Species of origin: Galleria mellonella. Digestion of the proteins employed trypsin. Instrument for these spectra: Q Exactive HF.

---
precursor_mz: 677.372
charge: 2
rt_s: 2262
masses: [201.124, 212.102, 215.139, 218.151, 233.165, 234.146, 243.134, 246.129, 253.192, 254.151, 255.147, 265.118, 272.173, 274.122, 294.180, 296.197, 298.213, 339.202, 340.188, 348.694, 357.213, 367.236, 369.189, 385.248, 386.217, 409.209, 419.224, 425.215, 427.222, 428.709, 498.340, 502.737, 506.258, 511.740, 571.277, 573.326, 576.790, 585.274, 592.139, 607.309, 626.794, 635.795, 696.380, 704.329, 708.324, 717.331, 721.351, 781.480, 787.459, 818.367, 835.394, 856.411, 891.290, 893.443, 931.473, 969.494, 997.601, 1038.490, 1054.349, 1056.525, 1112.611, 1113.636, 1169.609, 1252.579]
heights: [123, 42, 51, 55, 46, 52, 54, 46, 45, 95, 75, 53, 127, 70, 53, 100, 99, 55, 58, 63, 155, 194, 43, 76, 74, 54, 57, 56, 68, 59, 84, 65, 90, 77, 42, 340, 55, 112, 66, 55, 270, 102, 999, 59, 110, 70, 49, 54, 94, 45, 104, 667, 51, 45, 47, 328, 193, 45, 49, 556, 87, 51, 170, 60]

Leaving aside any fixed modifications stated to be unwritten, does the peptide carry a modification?
Yes, the following: carbamidomethylation on C6.

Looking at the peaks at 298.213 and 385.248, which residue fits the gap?
A residue mass of 87.032, that of serine (S), matches the observed gap of 87.035.

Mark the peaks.
272.173 is y2 +PR, 386.217 is y3 +N, 696.380 is y6 +PNV, 348.694 is y6(2+), 856.411 is y7 +C[Carbamidomethyl], 428.709 is y7(2+), 969.494 is y8 +L, 1056.525 is y9 +S, 1169.609 is y10 +L, 298.213 is b3 +ALL, 385.248 is b4 +S, 255.147 is y2-NH3, 369.189 is y3-NH3, 576.790 is y10-NH3(2+), 367.236 is b4-H2O, 201.124 is int(LS), 212.102 is int(PN), 246.129 is int(LC[Carbamidomethyl]-CO), 274.122 is int(LC[Carbamidomethyl]), 425.215 is int(PNVN)

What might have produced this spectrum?
* ALLSLC[Carbamidomethyl]PNVNPR (confident)
Probable co-eluting peptide: FTHLQHEEFTYVIEVNNTSGQSK, 4+, precursor 677.83. Ions: 234.146 is y2, 419.224 is y4, 506.258 is y5, 607.309 is y6, 721.351 is y7, 835.394 is y8